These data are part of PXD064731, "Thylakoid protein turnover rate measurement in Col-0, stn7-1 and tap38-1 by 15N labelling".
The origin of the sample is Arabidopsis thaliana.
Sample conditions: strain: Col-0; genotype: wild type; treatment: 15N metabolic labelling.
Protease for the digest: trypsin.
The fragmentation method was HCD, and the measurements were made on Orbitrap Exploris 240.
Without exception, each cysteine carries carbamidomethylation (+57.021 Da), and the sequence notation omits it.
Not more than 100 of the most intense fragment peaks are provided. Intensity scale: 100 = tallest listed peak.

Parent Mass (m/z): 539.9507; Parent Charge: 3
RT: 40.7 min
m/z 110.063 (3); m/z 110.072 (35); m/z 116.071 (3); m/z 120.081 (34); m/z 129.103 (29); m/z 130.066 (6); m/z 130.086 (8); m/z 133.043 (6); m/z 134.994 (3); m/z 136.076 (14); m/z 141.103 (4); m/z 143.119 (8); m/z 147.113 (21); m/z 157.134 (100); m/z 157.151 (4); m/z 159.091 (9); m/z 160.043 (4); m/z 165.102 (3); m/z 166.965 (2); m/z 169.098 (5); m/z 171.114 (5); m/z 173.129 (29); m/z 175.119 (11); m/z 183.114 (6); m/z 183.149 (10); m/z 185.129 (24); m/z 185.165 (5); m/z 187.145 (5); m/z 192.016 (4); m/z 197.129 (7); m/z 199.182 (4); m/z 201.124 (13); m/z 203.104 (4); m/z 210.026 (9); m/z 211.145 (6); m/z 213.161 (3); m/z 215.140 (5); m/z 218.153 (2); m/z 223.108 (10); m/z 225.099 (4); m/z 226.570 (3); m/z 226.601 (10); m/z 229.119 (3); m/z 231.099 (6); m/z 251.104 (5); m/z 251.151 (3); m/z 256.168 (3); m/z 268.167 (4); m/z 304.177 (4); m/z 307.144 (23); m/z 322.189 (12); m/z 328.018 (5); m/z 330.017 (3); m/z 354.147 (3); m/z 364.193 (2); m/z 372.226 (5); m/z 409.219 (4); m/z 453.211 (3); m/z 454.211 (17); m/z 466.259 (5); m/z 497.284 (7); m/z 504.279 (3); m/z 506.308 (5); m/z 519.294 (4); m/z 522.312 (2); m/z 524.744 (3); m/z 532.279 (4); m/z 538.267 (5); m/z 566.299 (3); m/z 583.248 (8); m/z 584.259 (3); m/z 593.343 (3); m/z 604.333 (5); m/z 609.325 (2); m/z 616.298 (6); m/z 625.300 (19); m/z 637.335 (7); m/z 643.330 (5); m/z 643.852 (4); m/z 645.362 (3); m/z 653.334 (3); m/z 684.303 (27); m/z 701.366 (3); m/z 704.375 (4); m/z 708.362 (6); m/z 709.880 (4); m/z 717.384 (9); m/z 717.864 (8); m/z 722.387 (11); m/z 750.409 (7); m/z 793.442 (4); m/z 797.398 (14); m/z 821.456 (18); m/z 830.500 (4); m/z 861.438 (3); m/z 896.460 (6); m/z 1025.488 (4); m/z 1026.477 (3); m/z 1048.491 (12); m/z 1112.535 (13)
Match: AIALHSQ[Deamidated]VITEFCK
Probability: 0.99
Calculated mass: 1616.8232 Da; Error: +4.3 ppm; Intensity explained: 61%; Cleavages seen: 12 of 13; Residues whose order the peaks leave open: A1-I2
Fragment assignments: 147.113 = y1, 307.144 = y2, 454.211 = y3, 583.248 = y4, 684.303 = y5, 797.398 = y6, 896.460 = y7, 1025.488 = y8, 1112.535 = y9, 625.300 = y10²⁺, 185.129 = b2, 256.168 = b3, 506.308 = b5, 593.343 = b6, 722.387 = b7, 821.456 = b8, 129.103 = y1-H2O, 130.086 = y1-NH3, 616.298 = y10-H2O²⁺, 708.362 = y12-H2O²⁺, 704.375 = b7-H2O, 157.134 = a2, 185.165 = int(VI-CO), 187.145 = int(IT-CO), 197.129 = int(IT-H2O), 201.124 = int(Q[Deamidated]V-CO), 203.104 = int(TE-CO), 213.161 = int(VI), 215.140 = int(IT), 225.099 = int(HS), 229.119 = int(Q[Deamidated]V), 231.099 = int(TE), 251.151 = int(LH), 322.189 = int(ALH), 409.219 = int(ALHS), 453.211 = int(HSQ[Deamidated]V), 110.072 = immonium H, 120.081 = immonium F, 133.043 = immonium C(cam)